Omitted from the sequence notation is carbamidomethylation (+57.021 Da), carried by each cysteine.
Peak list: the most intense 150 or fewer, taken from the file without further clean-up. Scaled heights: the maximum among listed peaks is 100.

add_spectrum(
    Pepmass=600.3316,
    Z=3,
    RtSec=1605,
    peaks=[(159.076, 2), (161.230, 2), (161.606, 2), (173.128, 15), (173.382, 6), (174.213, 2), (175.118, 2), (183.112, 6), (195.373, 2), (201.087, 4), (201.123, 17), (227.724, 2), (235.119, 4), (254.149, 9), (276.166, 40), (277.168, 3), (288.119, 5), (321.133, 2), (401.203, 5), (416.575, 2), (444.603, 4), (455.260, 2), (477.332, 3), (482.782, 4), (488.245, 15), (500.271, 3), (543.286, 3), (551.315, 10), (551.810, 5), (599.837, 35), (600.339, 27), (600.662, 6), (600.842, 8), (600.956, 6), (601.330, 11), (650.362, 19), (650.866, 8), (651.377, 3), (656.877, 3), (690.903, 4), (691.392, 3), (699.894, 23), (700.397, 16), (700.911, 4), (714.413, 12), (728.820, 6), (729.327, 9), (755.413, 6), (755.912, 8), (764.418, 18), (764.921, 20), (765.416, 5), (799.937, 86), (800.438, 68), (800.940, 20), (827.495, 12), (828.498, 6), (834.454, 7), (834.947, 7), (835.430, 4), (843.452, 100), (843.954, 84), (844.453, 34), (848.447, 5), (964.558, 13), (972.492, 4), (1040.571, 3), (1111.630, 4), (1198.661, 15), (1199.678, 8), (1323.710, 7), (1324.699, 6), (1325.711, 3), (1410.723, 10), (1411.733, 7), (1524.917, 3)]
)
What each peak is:
ion	m/z
int(SA)	159.076
a2+	173.128
y1+	175.118
b2-H2O+	183.112
int(AE)	201.087
b2+	201.123
int(PH)	235.119
b3-H2O+	254.149
y2+	276.166
y2+ iso1	277.168
int(SAE)	288.119
b4+	401.203
y8++	482.782
y4+	488.245
b5+	500.271
b10++	543.286
y9++	551.315
y11++	650.362
y11++ iso1	650.866
y12++	699.894
y12++ iso1	700.397
y6+	714.413
y13-H2O++	755.413
y13-H2O++ iso1	755.912
y13++	764.418
y13++ iso1	764.921
y13++ iso2	765.416
y14++	799.937
y14++ iso1	800.438
y14++ iso2	800.940
y7+	827.495
y7+ iso1	828.498
y15-H2O++	834.454
b8+	835.430
y15++	843.452
y15++ iso1	843.954
y15++ iso2	844.453
y8+	964.558
b9+	972.492
b11+	1198.661
Best match: ISAEVTPHHLLLPDTR
P(correct): 0.99
Other contenders: none found
Mods: none
Calculated monoisotopic mass: 1797.9737 Da
Precursor mass error: -0.4 ppm
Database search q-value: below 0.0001
Taxon: Ferrimicrobium acidiphilum

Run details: Species sampled: Ferrimicrobium acidiphilum DSM 19497. Sample details: strain: DSM 19497; material: cells. The sample was digested using trypsin. Setup: Orbitrap Fusion, HCD.